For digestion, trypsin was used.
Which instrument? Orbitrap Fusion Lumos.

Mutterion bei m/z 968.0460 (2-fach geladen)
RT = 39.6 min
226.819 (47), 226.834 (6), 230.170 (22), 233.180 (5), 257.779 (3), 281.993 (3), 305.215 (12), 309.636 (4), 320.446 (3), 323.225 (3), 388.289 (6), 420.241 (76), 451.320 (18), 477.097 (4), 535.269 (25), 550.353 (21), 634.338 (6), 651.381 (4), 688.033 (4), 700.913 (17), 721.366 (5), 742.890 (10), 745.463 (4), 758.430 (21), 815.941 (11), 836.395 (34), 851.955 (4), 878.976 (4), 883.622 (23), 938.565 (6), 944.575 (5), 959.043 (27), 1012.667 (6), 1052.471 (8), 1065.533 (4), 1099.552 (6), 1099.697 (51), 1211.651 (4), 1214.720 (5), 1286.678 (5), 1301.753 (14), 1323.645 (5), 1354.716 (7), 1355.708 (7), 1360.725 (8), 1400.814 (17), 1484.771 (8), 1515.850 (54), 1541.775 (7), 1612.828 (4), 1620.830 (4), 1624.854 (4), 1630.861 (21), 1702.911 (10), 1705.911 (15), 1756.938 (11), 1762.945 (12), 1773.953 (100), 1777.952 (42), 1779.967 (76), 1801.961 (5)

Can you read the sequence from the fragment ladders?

For precursor m/z 968.0460 and charge 2+: neutral mass 1934.077 Da.

Starting from water plus a proton (19.018), the y series reads from the C-terminus:
y1 451.320: +432.302 = K(+304.21)
y2 883.622: +432.302 = K(+304.21)
y3 1012.667: +129.045 = E
y4 1099.697: +87.030 = S
y5 1214.720: +115.023 = D
y6 1301.753: +87.033 = S
y7 1400.814: +99.061 = V
y8 1515.850: +115.036 = D
Step from the final y ion to the whole peptide (MH+): 419.23 = maybe D, after taking off the terminal +304.21

For the b series, read from the N-terminus and start from a proton (1.007):
b1 420.241: +419.234 = maybe D, after taking off the terminal +304.21
b2 535.269: +115.028 = D
b3 634.338: +99.069 = V
b4 721.366: +87.028 = S
b5 836.395: +115.029 = D
b7 1052.471: +216.076 = a gap, perhaps C + L/I, or D + T, or E + S
b8 1484.771: +432.300 = K(+304.21)
Difference between MH+ less water and the last b ion: 432.30 = K(+304.21)

What the steps support is (419.234 Da)DVSDSEK(tmtpro)K(tmtpro); they leave the rest open.

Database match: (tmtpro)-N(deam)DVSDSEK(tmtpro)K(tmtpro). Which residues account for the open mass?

419.234: (tmtpro)-N(deam), 419.234 by calculation
Calculated mass 1934.078 Da; observed 1934.077 Da.

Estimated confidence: 99%
Ions assigned: 305.22 (intact tag), 420.24 (b1), 451.32 (y1), 535.27 (b2), 550.35 (y4++), 634.34 (b3), 651.38 (y6++), 700.91 (y7++), 721.37 (b4), 742.89 (b8++), 758.43 (y8++), 836.40 (b5), 883.62 (y2), 959.04 (precursor-H2O++), 1012.67 (y3), 1052.47 (b7), 1099.70 (y4), 1214.72 (y5), 1301.75 (y6), 1400.81 (y7), 1484.77 (b8), 1515.85 (y8)